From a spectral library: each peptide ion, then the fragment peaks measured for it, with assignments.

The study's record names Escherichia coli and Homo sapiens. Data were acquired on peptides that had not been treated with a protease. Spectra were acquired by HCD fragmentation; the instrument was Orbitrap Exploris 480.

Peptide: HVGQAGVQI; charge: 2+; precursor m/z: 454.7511
110.0714 (17%) imm H
120.0807 (4%)
129.0658 (4%) int(AG)
129.1023 (32%)
132.1020 (18%) y1
136.0758 (13%)
197.1282 (17%)
209.1399 (9%) a2
228.1348 (5%) int(VQ)
237.1345 (15%) b2
242.1500 (37%) y2-18
243.1326 (29%) y2-17
247.1295 (16%) b5^2
249.1596 (4%)
260.1607 (9%) y2
275.6401 (15%) b6^2
294.1565 (4%) b3
311.1770 (6%)
347.7059 (5%)
387.6973 (4%)
396.2127 (14%)
405.2173 (50%)
422.2146 (17%) b4
446.2395 (3%) parent-17^2
465.2594 (4%) a5
493.2527 (12%) b5
517.2917 (6%)
522.2784 (9%) a6
532.2634 (3%) b6-18
533.2431 (4%) b6-17
550.2734 (100%) b6
566.8261 (11%)
615.3229 (5%)
621.3480 (31%) a7
631.3281 (5%) b7-18
649.3419 (52%) b7
666.3740 (5%)
728.3981 (4%)
749.4051 (4%) a8
777.4008 (19%) b8
Confidence: high, 99%